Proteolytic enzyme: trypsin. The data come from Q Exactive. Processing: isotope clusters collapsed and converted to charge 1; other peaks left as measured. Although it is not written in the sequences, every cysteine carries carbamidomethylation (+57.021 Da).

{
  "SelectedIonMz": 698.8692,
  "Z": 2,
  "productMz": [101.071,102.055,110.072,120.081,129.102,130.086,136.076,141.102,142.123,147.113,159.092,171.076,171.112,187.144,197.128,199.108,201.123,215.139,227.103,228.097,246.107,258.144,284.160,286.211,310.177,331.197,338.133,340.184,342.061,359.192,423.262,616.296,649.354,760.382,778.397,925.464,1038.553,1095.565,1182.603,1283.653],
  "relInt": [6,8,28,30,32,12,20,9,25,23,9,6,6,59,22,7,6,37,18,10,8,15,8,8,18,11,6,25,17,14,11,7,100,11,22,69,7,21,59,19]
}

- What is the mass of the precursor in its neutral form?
  Mass (neutral) 1395.724 Da, computed as (m/z − 1.00728) × 2.

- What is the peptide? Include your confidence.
  ITSGLFEPELYK
Match probability: 99%

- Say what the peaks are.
  102.055 [imm E] | 120.081 [imm F] | 129.102 [y1-H2O] | 130.086 [y1-NH3] | 136.076 [imm Y] | 147.113 [y1] | 171.112 [GL internal] | 187.144 [a2] | 197.128 [b2-H2O] | 199.108 [EP-CO internal] | 215.139 [b2] | 227.103 [EP internal] | 228.097 [TSG-H2O internal] | 246.107 [TSG internal] | 258.144 [SGL internal] | 284.160 [b3-H2O] | 310.177 [y2] | 331.197 [a4] | 340.184 [PEL internal] | 359.192 [b4] | 423.262 [y3] | 649.354 [y5] | 760.382 [y6-H2O] | 778.397 [y6] | 925.464 [y7] | 1038.553 [y8] | 1095.565 [y9] | 1182.603 [y10] | 1283.653 [y11]

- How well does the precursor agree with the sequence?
  The m/z calculates to 698.8716, so the error is -3.4 ppm.

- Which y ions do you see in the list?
  y1, y2, y3, y5, y6, y7, y8, y9, y10 and y11.

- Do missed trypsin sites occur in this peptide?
  No missed sites.

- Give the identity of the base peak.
  The peak at m/z 649.354 is y5: the last 5 residues (PELYK), charge 1+.